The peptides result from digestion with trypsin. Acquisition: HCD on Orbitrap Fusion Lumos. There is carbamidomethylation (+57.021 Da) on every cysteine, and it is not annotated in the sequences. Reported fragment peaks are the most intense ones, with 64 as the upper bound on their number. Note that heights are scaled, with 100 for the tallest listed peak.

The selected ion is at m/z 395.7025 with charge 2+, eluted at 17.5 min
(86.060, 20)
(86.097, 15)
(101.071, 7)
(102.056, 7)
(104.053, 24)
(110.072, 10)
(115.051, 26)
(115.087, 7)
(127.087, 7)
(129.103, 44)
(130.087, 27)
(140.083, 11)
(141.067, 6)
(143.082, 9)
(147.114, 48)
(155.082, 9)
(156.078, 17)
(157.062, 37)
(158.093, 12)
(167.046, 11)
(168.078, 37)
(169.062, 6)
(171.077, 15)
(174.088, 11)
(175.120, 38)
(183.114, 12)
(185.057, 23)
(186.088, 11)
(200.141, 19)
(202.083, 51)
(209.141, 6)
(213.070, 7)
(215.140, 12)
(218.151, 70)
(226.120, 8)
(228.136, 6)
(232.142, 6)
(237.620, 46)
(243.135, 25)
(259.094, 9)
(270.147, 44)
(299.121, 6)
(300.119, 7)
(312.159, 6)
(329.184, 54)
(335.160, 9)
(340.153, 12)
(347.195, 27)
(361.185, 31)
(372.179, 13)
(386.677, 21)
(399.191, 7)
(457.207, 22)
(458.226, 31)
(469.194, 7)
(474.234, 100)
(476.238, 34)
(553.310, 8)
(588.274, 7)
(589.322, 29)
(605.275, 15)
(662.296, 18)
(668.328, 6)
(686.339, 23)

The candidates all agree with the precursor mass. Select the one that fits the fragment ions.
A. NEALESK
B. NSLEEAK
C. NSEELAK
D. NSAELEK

Choice B (NSLEEAK). b and y ion matches: 1 for A, 6 for B, 4 for C and 3 for D.

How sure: confident
Peak assignments: 86.097 = L/I immonium, 102.056 = E immonium, 129.103 = y1-H2O, 130.087 = y1-NH3, 147.114 = y1, 174.088 = a2, 185.057 = b2-NH3, 200.141 = y2-H2O, 202.083 = b2, 218.151 = y2, 329.184 = y3-H2O, 347.195 = y3, 372.179 = internal LEE, 458.226 = y4-H2O, 476.238 = y4, 589.322 = y5